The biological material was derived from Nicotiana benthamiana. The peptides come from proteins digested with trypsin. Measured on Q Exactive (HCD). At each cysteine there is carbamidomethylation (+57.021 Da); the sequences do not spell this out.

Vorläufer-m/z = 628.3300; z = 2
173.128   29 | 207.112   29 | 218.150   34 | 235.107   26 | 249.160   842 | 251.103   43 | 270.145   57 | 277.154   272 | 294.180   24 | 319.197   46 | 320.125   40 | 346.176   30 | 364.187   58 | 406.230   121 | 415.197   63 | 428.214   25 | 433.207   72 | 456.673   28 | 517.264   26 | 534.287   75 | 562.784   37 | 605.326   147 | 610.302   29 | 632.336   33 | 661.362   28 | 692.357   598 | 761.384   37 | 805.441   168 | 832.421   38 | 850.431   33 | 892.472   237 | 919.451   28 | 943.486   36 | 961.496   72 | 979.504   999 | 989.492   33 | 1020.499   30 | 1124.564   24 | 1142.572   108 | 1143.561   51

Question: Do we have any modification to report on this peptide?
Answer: No, there is none to report.

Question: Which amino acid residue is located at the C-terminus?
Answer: That is lysine (K).

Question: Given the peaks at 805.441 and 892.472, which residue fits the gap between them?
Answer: It works out to 87.031, which fits serine (S) (residue mass 87.032).

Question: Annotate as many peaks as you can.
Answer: 979.504 y10, 249.160 a2, 692.357 y7, 277.154 b2, 892.472 y9, 805.441 y8, 605.326 y6, 406.230 y4, 1142.572 y11, 534.287 y5, 433.207 b4-H2O, 961.496 y10-H2O, 364.187 b3, 319.197 y3, 251.103 YS internal, 832.421 b8-H2O, 562.784 y11-H2O^2, 218.150 y2, 850.431 b8, 346.176 b3-H2O, 1020.499 b10-H2O, 919.451 b9-H2O, 517.264 y5-NH3, 1124.564 y11-H2O

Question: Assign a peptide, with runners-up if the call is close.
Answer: LYSSISAQSTAK
Estimated confidence: 99%

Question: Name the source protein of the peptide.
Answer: dynamin GTPase (LOC104223654, A0A1U7W067, Nicotiana sylvestris), residues 777 to 788 (shared; other genes: 2).

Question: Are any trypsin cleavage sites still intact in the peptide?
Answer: No, none.

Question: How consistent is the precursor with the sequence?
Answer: By calculation the m/z is 628.3301, which means an error of -0.1 ppm.

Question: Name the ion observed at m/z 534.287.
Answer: The peak at m/z 534.287 is the ion y5, which here means the last 5 residues (QSTAK), charge 1+.